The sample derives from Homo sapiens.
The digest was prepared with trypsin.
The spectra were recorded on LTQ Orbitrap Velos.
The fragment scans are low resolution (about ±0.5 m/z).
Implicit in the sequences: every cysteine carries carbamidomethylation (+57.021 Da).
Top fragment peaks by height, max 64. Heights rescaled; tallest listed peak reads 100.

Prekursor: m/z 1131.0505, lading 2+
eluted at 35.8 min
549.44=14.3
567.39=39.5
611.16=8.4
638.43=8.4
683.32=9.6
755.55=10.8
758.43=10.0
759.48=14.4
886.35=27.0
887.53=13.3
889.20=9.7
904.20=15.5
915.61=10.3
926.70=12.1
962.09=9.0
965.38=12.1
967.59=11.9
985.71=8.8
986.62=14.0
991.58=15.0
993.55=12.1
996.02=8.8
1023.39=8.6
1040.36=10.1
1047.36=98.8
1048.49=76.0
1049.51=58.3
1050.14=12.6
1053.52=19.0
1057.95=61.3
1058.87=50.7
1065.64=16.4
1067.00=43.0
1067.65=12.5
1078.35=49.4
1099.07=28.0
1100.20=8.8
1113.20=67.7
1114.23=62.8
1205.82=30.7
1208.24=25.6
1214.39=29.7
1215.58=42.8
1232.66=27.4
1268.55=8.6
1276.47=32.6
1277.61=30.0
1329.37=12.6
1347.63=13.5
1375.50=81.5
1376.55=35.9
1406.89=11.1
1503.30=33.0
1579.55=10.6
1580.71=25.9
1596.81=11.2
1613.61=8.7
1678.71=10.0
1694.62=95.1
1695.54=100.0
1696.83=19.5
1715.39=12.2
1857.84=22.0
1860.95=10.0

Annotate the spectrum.
567.39 y4 | 886.35 y7 | 1214.39 y11 | 1329.37 y12 | 1613.61 y14 | 915.61 y16(2+) | 1047.36 b9 | 1276.47 b12 | 1375.50 b13 | 1579.55 b15 | 1694.62 b16 | 1857.84 b17 | 993.55 b18(2+) | 1057.95 y19(2+) or b19(2+) | 887.53 y7 isotope | 1048.49 b9 isotope | 1277.61 b12 isotope | 1376.55 b13 isotope | 1695.54 b16 isotope

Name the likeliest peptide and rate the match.
FGVQSERQDSAAVGFDYKEK (0.99)

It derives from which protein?
Src substrate cortactin (CTTN, Q14247), residues 273 to 292.

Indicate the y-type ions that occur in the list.
y4, y7, y11, y12, y14 and y16.

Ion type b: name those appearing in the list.
b9, b12, b13, b15, b16, b17 and b18.